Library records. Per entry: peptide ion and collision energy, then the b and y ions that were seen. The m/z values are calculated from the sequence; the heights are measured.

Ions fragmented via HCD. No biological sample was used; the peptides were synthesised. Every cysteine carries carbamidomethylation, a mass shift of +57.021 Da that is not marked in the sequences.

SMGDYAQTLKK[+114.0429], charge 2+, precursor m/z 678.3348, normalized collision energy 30
219.080,5498 [b(2)+]
261.156,4399 [y(1)+]
276.101,1801 [b(3)+]
389.251,8398 [y(2)+]
391.128,3899 [b(4)+]
483.274,400 [y(7)++]
502.335,3701 [y(3)+]
540.788,700 [y(8)++]
554.192,1100 [b(5)+]
569.299,1100 [y(9)++]
603.382,6401 [y(4)+]
625.229,1100 [b(6)+]
634.819,900 [y(10)++]
731.441,4700 [y(5)+]
753.287,400 [b(7)+]
802.478,9199 [y(6)+]
965.541,4900 [y(7)+]
1080.568,2400 [y(8)+]
1137.590,10000 [y(9)+]

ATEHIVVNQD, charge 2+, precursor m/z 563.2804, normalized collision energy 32
134.045,2000 [y(1)+]
173.092,600 [b(2)+]
262.103,1500 [y(2)+]
326.177,700 [b(6)++]
376.146,1000 [y(3)+]
432.732,500 [b(8)++]
439.194,3000 [b(4)+]
496.762,400 [b(9)++]
552.278,7002 [b(5)+]
651.346,10000 [b(6)+]
750.414,4800 [b(7)+]
864.457,2200 [b(8)+]

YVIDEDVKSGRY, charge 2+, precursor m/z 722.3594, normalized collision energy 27
263.139,6450 [b(2)+]
376.223,645 [b(3)+]
395.204,968 [y(3)+]
477.238,1290 [y(8)++]
482.236,2581 [y(4)+]
491.250,645 [b(4)+]
534.751,2258 [y(9)++]
591.293,10000 [y(10)++]
610.331,2903 [y(5)+]
631.822,645 [b(11)++]
640.828,3547 [y(11)++]
709.399,2903 [y(6)+]
735.320,968 [b(6)+]
824.426,2258 [y(7)+]
953.469,2581 [y(8)+]
1068.496,6772 [y(9)+]
1181.580,7417 [y(10)+]

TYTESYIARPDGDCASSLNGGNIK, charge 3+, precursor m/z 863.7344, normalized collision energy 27
147.113,412 [y(1)+]
260.197,309 [y(2)+]
265.118,3506 [b(2)+]
366.166,825 [b(3)+]
488.283,412 [y(5)+]
582.241,309 [b(5)+]
602.326,825 [y(6)+]
752.838,1031 [y(15)++]
802.442,825 [y(8)+]
830.889,1959 [y(16)++]
858.388,1649 [b(7)+]
866.408,4331 [y(17)++]
889.474,1753 [y(9)+]
922.950,2886 [y(18)++]
960.511,515 [y(10)+]
1004.481,3196 [y(19)++]
1047.997,5981 [y(20)++]
1085.526,928 [b(9)+]
1112.519,3401 [y(21)++]
1120.542,515 [y(11)+]
1163.042,10000 [y(22)++]
1292.590,619 [y(13)+]
1504.670,619 [y(15)+]

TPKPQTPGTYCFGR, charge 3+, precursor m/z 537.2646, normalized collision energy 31
175.119,700 [y(1)+]
199.108,900 [b(2)+]
232.140,1000 [y(2)+]
270.123,500 [y(4)++]
276.661,400 [b(5)++]
327.203,600 [b(3)+]
351.655,1100 [y(5)++]
375.711,200 [b(7)++]
379.209,2900 [y(3)+]
402.179,200 [y(6)++]
404.222,600 [b(8)++]
454.745,700 [b(9)++]
479.216,10000 [y(8)++]
529.740,300 [y(9)++]
539.240,7598 [y(4)+]
552.314,2700 [b(5)+]
642.296,500 [y(11)++]
653.362,6299 [b(6)+]
702.303,6401 [y(5)+]
706.343,900 [y(12)++]
754.869,500 [y(13)++]
803.350,3201 [y(6)+]
807.436,900 [b(8)+]
860.372,7100 [y(7)+]
908.484,700 [b(9)+]
957.425,8301 [y(8)+]
1058.472,500 [y(9)+]
1071.547,200 [b(10)+]
1283.584,100 [y(11)+]

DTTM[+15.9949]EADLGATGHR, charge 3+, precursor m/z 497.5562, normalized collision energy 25
175.119,400 [y(1)+]
217.082,1899 [b(2)+]
235.627,1000 [y(4)++]
271.146,900 [y(5)++]
299.656,2000 [y(6)++]
312.178,400 [y(2)+]
318.130,100 [b(3)+]
356.198,1801 [y(7)++]
369.199,2000 [y(3)+]
413.712,700 [y(8)++]
449.230,1700 [y(9)++]
465.165,200 [b(4)+]
470.247,3501 [y(4)+]
513.752,3601 [y(10)++]
541.284,1500 [y(5)+]
587.269,6201 [y(11)++]
594.208,300 [b(5)+]
598.306,4800 [y(6)+]
637.793,10000 [y(12)++]
665.245,200 [b(6)+]
711.390,800 [y(7)+]
780.272,1100 [b(7)+]
826.417,800 [y(8)+]
897.454,600 [y(9)+]
950.377,400 [b(9)+]
1026.496,800 [y(10)+]

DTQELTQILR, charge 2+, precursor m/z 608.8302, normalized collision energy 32
175.119,2600 [y(1)+]
217.082,1500 [b(2)+]
288.203,2100 [y(2)+]
315.700,100 [y(5)++]
345.140,1000 [b(3)+]
401.287,2000 [y(3)+]
474.183,2100 [b(4)+]
500.793,100 [y(8)++]
529.346,3201 [y(4)+]
587.267,300 [b(5)+]
630.393,10000 [y(5)+]
688.315,200 [b(6)+]
743.477,7900 [y(6)+]
872.520,8101 [y(7)+]
1000.579,2400 [y(8)+]

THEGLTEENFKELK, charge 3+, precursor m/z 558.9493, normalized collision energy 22
239.114,6001 [b(2)+]
260.197,3999 [y(2)+]
654.346,3999 [y(11)++]
708.326,7998 [b(12)++]
718.867,10000 [y(12)++]

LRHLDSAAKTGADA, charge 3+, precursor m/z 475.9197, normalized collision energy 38
204.129,1300 [b(3)++]
205.082,3799 [y(2)+]
260.671,500 [b(4)++]
270.192,3201 [b(2)+]
318.185,10000 [b(5)++]
361.701,3501 [b(6)++]
397.219,3301 [b(7)++]
407.251,9702 [b(3)+]
432.738,1400 [b(8)++]
496.785,500 [b(9)++]
520.335,1200 [b(4)+]
547.309,800 [b(10)++]
562.283,3899 [y(6)+]
575.820,700 [b(11)++]
611.339,600 [b(12)++]
633.320,4399 [y(7)+]
635.362,3101 [b(5)+]
668.852,1000 [b(13)++]
704.357,1300 [y(8)+]
722.394,600 [b(6)+]
791.389,2100 [y(9)+]
793.432,1500 [b(7)+]
864.469,3201 [b(8)+]
906.416,900 [y(10)+]
992.564,500 [b(9)+]

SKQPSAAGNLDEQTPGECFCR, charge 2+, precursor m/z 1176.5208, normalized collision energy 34
175.119,1000 [y(1)+]
216.134,2700 [b(2)+]
335.150,900 [y(2)+]
344.193,3501 [b(3)+]
482.218,800 [y(3)+]
642.249,1899 [y(4)+]
925.365,10000 [y(7)+]
1004.928,1899 [y(18)++]
1026.413,3000 [y(8)+]
1154.472,1899 [y(9)+]
1283.514,3201 [y(10)+]
1398.541,2100 [y(11)+]
1511.625,1300 [y(12)+]
1682.690,2500 [y(14)+]
1753.727,1300 [y(15)+]
1824.764,900 [y(16)+]

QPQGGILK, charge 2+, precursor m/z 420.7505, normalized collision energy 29
147.113,10000 [y(1)+]
226.119,600 [b(2)+]
260.197,6401 [y(2)+]
308.195,400 [y(6)++]
356.721,1500 [y(7)++]
373.281,600 [y(3)+]
430.302,1600 [y(4)+]
487.324,10000 [y(5)+]
615.382,3701 [y(6)+]
694.388,700 [b(7)+]
712.435,600 [y(7)+]

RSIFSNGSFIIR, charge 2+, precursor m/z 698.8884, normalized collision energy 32
175.119,10000 [y(1)+]
244.140,700 [b(2)+]
288.203,1000 [y(2)+]
357.224,500 [b(3)+]
425.214,400 [b(8)++]
504.293,500 [b(4)+]
591.325,500 [b(5)+]
692.409,1100 [y(6)+]
705.368,400 [b(6)+]
762.389,500 [b(7)+]
806.452,700 [y(7)+]
849.421,2100 [b(8)+]
893.484,2200 [y(8)+]
996.490,4800 [b(9)+]
1040.552,2800 [y(9)+]
1109.574,4600 [b(10)+]
1153.636,2200 [y(10)+]
1222.658,4299 [b(11)+]
1240.668,4500 [y(11)+]

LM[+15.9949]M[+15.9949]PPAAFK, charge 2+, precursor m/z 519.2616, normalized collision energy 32
147.113,1300 [y(1)+]
261.127,3401 [b(2)+]
294.181,1100 [y(2)+]
315.684,300 [y(6)++]
365.218,600 [y(3)+]
389.202,500 [y(7)++]
408.162,1000 [b(3)+]
436.255,200 [y(4)+]
462.720,1500 [y(8)++]
533.308,1600 [y(5)+]
630.361,10000 [y(6)+]
673.305,100 [b(6)+]
744.342,300 [b(7)+]
777.396,5098 [y(7)+]
924.432,400 [y(8)+]

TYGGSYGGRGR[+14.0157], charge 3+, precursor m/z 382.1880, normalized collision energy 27
265.118,200 [b(2)+]
383.701,200 [y(7)++]
412.212,600 [y(8)++]
440.723,10000 [y(9)++]
522.255,1700 [y(10)++]